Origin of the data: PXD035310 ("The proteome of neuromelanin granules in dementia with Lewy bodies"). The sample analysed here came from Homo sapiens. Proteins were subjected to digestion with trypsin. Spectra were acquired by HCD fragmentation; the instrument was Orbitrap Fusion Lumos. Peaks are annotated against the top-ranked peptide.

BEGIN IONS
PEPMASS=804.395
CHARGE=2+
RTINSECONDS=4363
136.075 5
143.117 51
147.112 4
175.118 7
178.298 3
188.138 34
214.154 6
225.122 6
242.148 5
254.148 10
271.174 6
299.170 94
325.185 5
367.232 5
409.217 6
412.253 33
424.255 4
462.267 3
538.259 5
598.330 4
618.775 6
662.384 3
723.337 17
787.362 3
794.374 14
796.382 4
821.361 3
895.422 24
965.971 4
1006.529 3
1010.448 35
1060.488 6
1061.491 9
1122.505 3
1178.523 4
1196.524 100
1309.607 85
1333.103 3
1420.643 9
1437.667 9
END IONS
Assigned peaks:
| m/z | ion |
|---|---|
| 175.118 | y1 +R |
| 409.217 | y3 +SF |
| 538.259 | y4 +E |
| 723.337 | y6 +GQ |
| 794.374 | y7 +A |
| 895.422 | y8 +T |
| 1010.448 | y9 +D |
| 1196.524 | y10 +W |
| 1309.607 | y11 +I |
| 1437.667 | y12 +Q |
| 299.170 | b2 +(cam)-LQ |
| 412.253 | b3 +I |
| 598.330 | b4 +W |
| 1178.523 | y10-H2O |
| 1420.643 | y12-NH3 |
| 143.117 | a1 |
| 271.174 | a2 |
| 214.154 | QI-CO internal |
| 242.148 | QI internal |
Assignment: (cam)-LQIWDTAGQESFR (fairly confident)
Mods: carbamidomethylation on the N-terminus
Chemical formula: C71H106N20O23
Cleavages seen: 10 of 12
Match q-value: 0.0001